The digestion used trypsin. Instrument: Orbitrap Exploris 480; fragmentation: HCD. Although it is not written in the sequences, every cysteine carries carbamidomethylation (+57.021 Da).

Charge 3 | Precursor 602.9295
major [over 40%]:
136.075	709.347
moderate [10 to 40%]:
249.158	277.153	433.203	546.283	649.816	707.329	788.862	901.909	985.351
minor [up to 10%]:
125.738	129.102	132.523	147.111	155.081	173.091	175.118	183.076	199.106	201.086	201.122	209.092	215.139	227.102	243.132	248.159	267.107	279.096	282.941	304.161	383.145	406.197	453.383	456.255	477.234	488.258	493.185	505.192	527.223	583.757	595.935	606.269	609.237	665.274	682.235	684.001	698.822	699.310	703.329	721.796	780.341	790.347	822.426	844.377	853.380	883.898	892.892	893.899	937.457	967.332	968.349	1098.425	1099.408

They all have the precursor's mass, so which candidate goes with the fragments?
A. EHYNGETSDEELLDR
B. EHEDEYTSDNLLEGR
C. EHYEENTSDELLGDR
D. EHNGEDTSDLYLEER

D fits best. Totals of matched b and y ions: 2 for A, 2 for B, 2 for C and 12 for D.

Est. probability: 0.99
Peak annotations: 136.075 (immonium Y); 709.347 (y5); 249.158 (internal-LY-CO); 546.283 (y4); 985.351 (b9); 433.203 (y3); 277.153 (internal-LY); 304.161 (y2); 822.426 (y6); 937.457 (y7); 175.118 (y1); 967.332 (b9-H2O); 1098.425 (b10); 243.132 (internal-LE); 406.197 (internal-YLE); 682.235 (b6); 493.185 (b9²⁺); 267.107 (b2); 215.139 (internal-LE-CO); 383.145 (b7-H2O²⁺)